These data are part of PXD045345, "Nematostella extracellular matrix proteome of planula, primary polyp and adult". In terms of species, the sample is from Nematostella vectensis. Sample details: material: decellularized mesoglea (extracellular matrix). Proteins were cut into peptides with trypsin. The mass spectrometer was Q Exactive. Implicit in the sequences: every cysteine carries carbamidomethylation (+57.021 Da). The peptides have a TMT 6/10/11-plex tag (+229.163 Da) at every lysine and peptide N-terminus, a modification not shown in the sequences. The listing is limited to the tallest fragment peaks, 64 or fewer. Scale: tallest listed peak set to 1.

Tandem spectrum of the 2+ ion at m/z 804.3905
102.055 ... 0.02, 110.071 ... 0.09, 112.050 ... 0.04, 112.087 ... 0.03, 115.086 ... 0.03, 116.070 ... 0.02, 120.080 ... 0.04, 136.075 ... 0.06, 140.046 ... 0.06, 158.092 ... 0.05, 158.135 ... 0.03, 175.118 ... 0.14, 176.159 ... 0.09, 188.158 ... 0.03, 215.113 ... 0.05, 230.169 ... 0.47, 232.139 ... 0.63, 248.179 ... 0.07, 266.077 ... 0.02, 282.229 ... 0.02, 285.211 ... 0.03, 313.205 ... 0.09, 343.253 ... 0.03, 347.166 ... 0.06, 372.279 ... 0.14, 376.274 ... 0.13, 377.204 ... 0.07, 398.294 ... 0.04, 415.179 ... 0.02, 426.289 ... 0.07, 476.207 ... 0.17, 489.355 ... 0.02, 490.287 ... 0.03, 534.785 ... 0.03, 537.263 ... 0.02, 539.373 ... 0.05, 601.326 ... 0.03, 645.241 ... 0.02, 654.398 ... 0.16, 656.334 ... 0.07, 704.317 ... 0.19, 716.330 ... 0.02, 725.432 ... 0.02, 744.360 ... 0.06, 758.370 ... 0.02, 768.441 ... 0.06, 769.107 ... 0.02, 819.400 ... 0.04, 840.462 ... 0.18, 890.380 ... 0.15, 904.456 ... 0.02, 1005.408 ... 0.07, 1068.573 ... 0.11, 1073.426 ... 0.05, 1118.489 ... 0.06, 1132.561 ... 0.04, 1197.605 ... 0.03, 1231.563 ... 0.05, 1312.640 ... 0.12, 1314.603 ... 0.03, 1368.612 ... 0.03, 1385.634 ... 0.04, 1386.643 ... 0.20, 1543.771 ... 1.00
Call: M[+15.9949]IIDADLDEDGR
Confidence: high
Calculated monoisotopic mass: 1606.7711 Da
Intensity explained: 52%
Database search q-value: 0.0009
Organism: Nematostella vectensis
Neutral mass: 1606.766 Da
Residues the ladder does not order: A5-D6, L7-D8
Matched peaks:
| m/z | ion |
|---|---|
| 102.055 | imm. E |
| 112.087 | imm. R-NH3 |
| 158.092 | y1-NH3 |
| 175.118 | y1 |
| 215.113 | y2-NH3 |
| 230.169 | whole tag |
| 232.139 | y2 |
| 347.166 | y3 |
| 377.204 | b1 |
| 415.179 | internal IDAD |
| 426.289 | b2-CH4SO |
| 476.207 | y4 |
| 490.287 | b2 |
| 539.373 | b3-CH4SO |
| 654.398 | b4-CH4SO |
| 704.317 | y6 |
| 725.432 | b5-CH4SO |
| 840.462 | b6-CH4SO |
| 890.380 | y8 |
| 904.456 | b6 |
| 1005.408 | y9 |
| 1068.573 | b8-CH4SO |
| 1118.489 | y10 |
| 1132.561 | b8 |
| 1197.605 | b9-CH4SO |
| 1231.563 | y11 |
| 1312.640 | b10-CH4SO |